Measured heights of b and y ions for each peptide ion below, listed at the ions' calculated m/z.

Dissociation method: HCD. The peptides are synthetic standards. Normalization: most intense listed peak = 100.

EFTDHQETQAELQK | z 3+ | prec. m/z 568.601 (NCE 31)
138.0893	1.9 [y2^2+],
147.1128	100.0 [y1],
275.1714	23.5 [y2],
277.1183	10.5 [b2],
294.6712	1.4 [y5^2+],
358.7005	1.1 [y6^2+],
388.2554	36.6 [y3],
409.2243	7.5 [y7^2+],
517.2980	25.4 [y4],
558.7333	3.9 [b9^2+],
588.3351	66.8 [y5],
606.3044	18.7 [y10^2+],
630.2518	2.0 [b5],
663.8179	6.8 [y11^2+],
714.3417	14.4 [y12^2+],
716.3937	24.1 [y6],
758.3104	2.0 [b6],
787.8759	2.2 [y13^2+],
817.4414	15.0 [y7],
887.3530	0.5 [b7],
946.4840	6.8 [y8],
988.4007	3.0 [b8],
1074.5426	2.0 [y9]

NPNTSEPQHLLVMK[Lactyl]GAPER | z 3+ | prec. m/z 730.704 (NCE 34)
175.1190	40.1 [y1],
201.1108	1.8 [y3^2+],
212.1030	36.3 [b2],
304.1616	3.2 [y2],
326.1459	6.3 [b3],
365.1981	7.9 [y6^2+],
401.2143	25.1 [y3],
427.1936	4.9 [b4],
472.2514	12.4 [y4],
503.2229	4.8 [b9^2+],
514.2256	4.2 [b5],
529.2729	86.4 [y5],
593.3367	4.7 [y10^2+],
643.2682	6.8 [b6],
661.8661	15.0 [y11^2+],
729.3890	47.6 [y6],
774.4218	38.5 [y13^2+],
838.9431	3.4 [y14^2+],
860.4294	94.0 [y7],
868.3795	3.3 [b8],
882.4591	11.8 [y15^2+],
932.9829	27.9 [y16^2+],
959.4979	89.3 [y8],
990.0044	18.3 [y17^2+],
1072.5819	100.0 [y9],
1185.6660	48.9 [y10],
1231.6066	3.7 [b11],
1322.7250	18.0 [y11],
1330.6750	3.7 [b12],
1461.7155	3.6 [b13],
1547.8363	7.0 [y13]

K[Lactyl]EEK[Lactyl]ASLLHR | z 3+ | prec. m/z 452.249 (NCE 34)
156.5926	9.1 [y2^2+],
175.1190	81.6 [y1],
213.1346	5.9 [y3^2+],
312.1779	60.3 [y2],
330.1660	62.0 [b2],
348.7112	4.4 [y6^2+],
409.2005	8.1 [b6^2+],
425.2619	100.0 [y3],
448.7693	6.6 [y7^2+],
459.2086	37.1 [b3],
538.3460	49.8 [y4],
625.3780	69.8 [y5],
659.3246	25.2 [b4],
696.4152	53.1 [y6],
730.3618	8.8 [b5],
896.5312	10.1 [y7]

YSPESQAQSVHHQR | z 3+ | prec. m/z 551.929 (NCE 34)
175.1190	22.1 [y1],
220.6219	3.5 [y3^2+],
251.1026	29.4 [b2],
289.1513	18.2 [y4^2+],
303.1775	28.1 [y2],
382.2015	6.8 [y6^2+],
440.2365	57.8 [y3],
481.7494	24.0 [y8^2+],
545.7787	8.1 [y9^2+],
577.2953	59.3 [y4],
589.2947	100.0 [y10^2+],
653.8160	47.4 [y11^2+],
676.3638	14.6 [y5],
692.2886	4.1 [b6],
702.3423	54.2 [y12^2+],
745.8584	10.9 [y13^2+],
763.3958	35.5 [y6],
891.4543	34.8 [y7],
962.4915	31.7 [y8],
1090.5500	7.5 [y9],
1177.5822	18.2 [y10]

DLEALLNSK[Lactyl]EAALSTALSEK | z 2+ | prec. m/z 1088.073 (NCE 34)
147.1128	9.5 [y1],
229.1183	58.2 [b2],
276.1554	7.8 [y2],
358.1609	75.9 [b3],
363.1874	37.5 [y3],
429.1980	100.0 [b4],
476.2715	21.2 [y4],
542.2820	37.3 [b5],
547.3086	20.7 [y5],
648.3563	17.8 [y6],
655.3661	8.1 [b6],
735.3883	48.9 [y7],
848.4724	24.6 [y8],
856.4411	3.4 [b8],
919.5095	27.3 [y9],
990.5466	28.7 [y10],
1119.5892	30.0 [y11],
1319.7053	15.1 [y12],
1406.7373	20.8 [y13],
1520.7803	28.1 [y14],
1633.8643	13.2 [y15],
1746.9484	4.1 [y16]

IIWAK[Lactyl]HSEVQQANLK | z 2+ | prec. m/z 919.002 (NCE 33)
147.1128	23.0 [y1],
227.1754	29.2 [b2],
260.1969	28.9 [y2],
374.2398	29.0 [y3],
413.2547	36.0 [b3],
445.2769	23.8 [y4],
484.2918	31.9 [b4],
573.3355	20.4 [y5],
577.3016	18.8 [y10^2+],
632.8379	10.5 [b10^2+],
677.3597	23.8 [y11^2+],
684.4079	8.9 [b5],
696.8671	6.3 [b11^2+],
701.3940	16.7 [y6],
712.8782	17.9 [y12^2+],
800.4625	15.4 [y7],
805.9179	45.1 [y13^2+],
821.4669	16.7 [b6],
845.9492	5.9 [b14^2+],
862.4600	8.8 [y14^2+],
908.4988	10.0 [b7],
929.5051	13.3 [y8],
1016.5371	67.4 [y9],
1037.5415	15.5 [b8],
1136.6099	30.7 [b9],
1153.5961	100.0 [y10],
1264.6685	23.5 [b10],
1353.7122	32.8 [y11],
1392.7271	7.9 [b11],
1424.7493	24.3 [y12],
1463.7642	8.9 [b12],
1577.8070	10.6 [b13],
1610.8285	15.7 [y13]

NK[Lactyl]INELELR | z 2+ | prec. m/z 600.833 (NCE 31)
175.1190	36.3 [y1],
288.2030	22.9 [y2],
315.1663	100.0 [b2],
417.2456	9.2 [y3],
428.2504	17.9 [b3],
443.7533	0.4 [y7^2+],
513.7769	2.0 [b8^2+],
530.3297	20.4 [y4],
542.2933	0.3 [b4],
659.3723	15.2 [y5],
671.3359	1.2 [b5],
773.4152	88.0 [y6],
886.4993	96.9 [y7],
1026.5466	0.8 [b8],
1086.6154	3.1 [y8]

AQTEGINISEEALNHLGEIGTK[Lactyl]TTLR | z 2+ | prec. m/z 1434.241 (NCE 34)
175.1190	81.4 [y1],
200.1030	35.5 [b2],
848.4730	50.4 [y15^2+],
848.4836	50.4 [y7],
961.5677	61.6 [y8],
1147.6317	100.0 [y10],
1260.7158	60.5 [y11]

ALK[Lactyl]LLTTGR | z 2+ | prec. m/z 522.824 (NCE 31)
175.1190	17.3 [y1],
185.1284	16.8 [b2],
232.1404	5.8 [y2],
333.1881	11.5 [y3],
385.2445	66.6 [b3],
407.2577	0.1 [b7^2+],
430.7636	17.0 [y7^2+],
434.2358	52.4 [y4],
487.3057	11.2 [y8^2+],
498.3286	6.5 [b4],
547.3198	100.0 [y5],
611.4127	1.8 [b5],
660.4039	89.9 [y6],
813.5081	0.3 [b7],
860.5200	55.4 [y7],
973.6041	0.4 [y8]

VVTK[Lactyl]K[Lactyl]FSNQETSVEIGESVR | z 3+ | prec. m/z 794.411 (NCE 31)
175.1190	81.3 [y1],
199.1441	39.9 [b2],
274.1874	8.8 [y2],
300.1918	9.5 [b3],
361.2194	28.9 [y3],
424.2498	2.9 [b6^2+],
467.7658	3.0 [b7^2+],
488.2589	5.8 [y9^2+],
490.2620	20.2 [y4],
500.3079	5.5 [b4],
524.7873	1.6 [b8^2+],
547.2834	82.5 [y5],
588.8166	4.3 [b9^2+],
653.3379	16.8 [b10^2+],
660.3675	64.7 [y6],
700.4240	24.8 [b5],
703.8618	1.8 [b11^2+],
747.3777	4.9 [b12^2+],
789.4101	100.0 [y7],
841.4050	3.8 [y15^2+],
847.4924	19.4 [b6],
888.4785	32.8 [y8],
934.5244	4.9 [b7],
941.4631	1.1 [y16^2+],
946.4860	1.5 [b16^2+],
975.5106	35.5 [y9],
1011.0073	0.8 [b17^2+],
1048.5674	8.1 [b8],
1076.5582	61.4 [y10],
1176.6259	12.0 [b9],
1205.6008	23.0 [y11],
1305.6685	1.2 [b10],
1333.6594	4.0 [y12],
1447.7023	1.8 [y13]

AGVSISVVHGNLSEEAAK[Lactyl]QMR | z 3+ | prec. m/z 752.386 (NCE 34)
129.0659	12.3 [b2],
175.1190	33.6 [y1],
228.1343	32.3 [b3],
306.1594	19.0 [y2],
315.1663	27.0 [b4],
317.6707	5.6 [y4^2+],
353.1892	5.1 [y5^2+],
388.7078	3.4 [y6^2+],
428.2504	5.8 [b5],
434.2180	39.7 [y3],
611.3329	1.6 [b13^2+],
614.3508	2.6 [b7],
634.3341	50.5 [y4],
705.3712	75.9 [y5],
740.3755	2.1 [b15^2+],
771.8701	77.9 [y13^2+],
776.4083	84.5 [y6],
821.4043	21.8 [y14^2+],
850.4781	4.9 [b9],
870.9385	8.1 [y15^2+],
905.4509	76.6 [y7],
907.4996	11.0 [b10],
914.4545	56.2 [y16^2+],
970.9966	18.5 [y17^2+],
975.5000	5.2 [b19^2+],
1014.5126	58.1 [y18^2+],
1021.5425	14.7 [b11],
1034.4935	48.2 [y8],
1064.0468	5.0 [y19^2+],
1092.5575	5.7 [y20^2+],
1121.5255	77.0 [y9],
1134.6266	7.7 [b12],
1221.6586	3.5 [b13],
1234.6096	24.3 [y10],
1348.6526	21.0 [y11],
1405.6740	100.0 [y12],
1479.7438	3.4 [b15],
1542.7329	41.4 [y13],
1550.7809	2.6 [b16],
1621.8180	2.3 [b17],
1641.8013	12.1 [y14]

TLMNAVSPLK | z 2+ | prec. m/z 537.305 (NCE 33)
147.1128	100.0 [y1],
215.1390	96.3 [b2],
260.1969	62.7 [y2],
357.2496	43.4 [y3],
444.2816	46.1 [y4],
543.3501	17.2 [y5],
614.3872	14.3 [y6],
728.4301	29.4 [y7]

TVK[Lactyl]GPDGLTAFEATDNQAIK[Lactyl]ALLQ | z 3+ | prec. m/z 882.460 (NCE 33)
147.0764	100.0 [y1],
201.1234	13.0 [b2],
260.1605	58.7 [y2],
373.2445	4.3 [y3],
401.2395	21.8 [b3],
444.2816	7.8 [y4],
458.2609	8.3 [b4],
471.2505	6.8 [b9^2+],
644.3978	4.4 [y5],
670.3406	2.6 [b6],
727.3621	5.8 [b7],
840.4462	11.1 [b8],
845.4020	10.5 [b16^2+],
909.4312	7.3 [b17^2+],
941.4938	9.9 [b9],
944.9498	7.6 [b18^2+],
1012.5309	22.3 [b10],
1159.5994	8.7 [b11],
1288.6420	6.4 [b12],
1359.6791	4.5 [b13]

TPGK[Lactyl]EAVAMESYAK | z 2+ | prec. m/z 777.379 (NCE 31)
147.1128	100.0 [y1],
199.1077	15.1 [b2],
218.1499	16.0 [y2],
256.1292	4.9 [b3],
378.2003	2.5 [b7^2+],
381.2133	8.0 [y3],
413.7189	2.7 [b8^2+],
456.2453	14.8 [b4],
468.2453	16.1 [y4],
485.2391	3.6 [y9^2+],
585.2878	7.3 [b5],
597.2878	8.9 [y5],
649.8185	1.5 [y11^2+],
656.3250	4.2 [b6],
726.8556	24.9 [y13^2+],
728.3284	10.7 [y6],
755.3934	10.2 [b7],
799.3655	21.6 [y7],
826.4305	4.6 [b8],
898.4339	18.9 [y8],
957.4710	7.5 [b9],
969.4710	19.3 [y9],
1086.5135	0.7 [b10],
1098.5135	24.9 [y10],
1173.5457	4.3 [b11],
1298.6296	5.0 [y11],
1355.6511	8.5 [y12],
1452.7039	0.7 [y13]